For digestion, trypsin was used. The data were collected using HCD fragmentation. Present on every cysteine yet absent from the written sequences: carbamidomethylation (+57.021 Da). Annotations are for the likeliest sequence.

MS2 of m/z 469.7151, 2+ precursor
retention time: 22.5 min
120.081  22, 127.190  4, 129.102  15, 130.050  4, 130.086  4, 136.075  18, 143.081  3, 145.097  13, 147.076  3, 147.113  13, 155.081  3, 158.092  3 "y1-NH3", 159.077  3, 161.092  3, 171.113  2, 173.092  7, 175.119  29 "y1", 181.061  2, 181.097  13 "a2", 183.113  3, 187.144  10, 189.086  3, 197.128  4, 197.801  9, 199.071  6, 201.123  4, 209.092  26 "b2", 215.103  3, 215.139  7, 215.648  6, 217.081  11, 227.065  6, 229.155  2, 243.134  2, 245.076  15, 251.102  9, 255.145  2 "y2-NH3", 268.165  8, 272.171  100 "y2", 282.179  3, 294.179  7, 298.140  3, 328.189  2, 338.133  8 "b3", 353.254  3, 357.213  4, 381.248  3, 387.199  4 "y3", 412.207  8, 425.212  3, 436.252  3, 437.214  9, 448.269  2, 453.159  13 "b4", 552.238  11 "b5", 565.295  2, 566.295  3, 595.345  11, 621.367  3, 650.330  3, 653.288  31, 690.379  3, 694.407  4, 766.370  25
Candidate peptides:
#1 (pyro)-QPEDVDPR | near certain
Mods: cyclisation to pyroglutamate on the N-terminus; Chemical formula: C39H59N11O16; Precursor error: +1.6 ppm; Share of listed intensity explained: 36%; Bonds covered: 6 of 7; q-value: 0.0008; Order not fixed by the main ion series: Q1-P2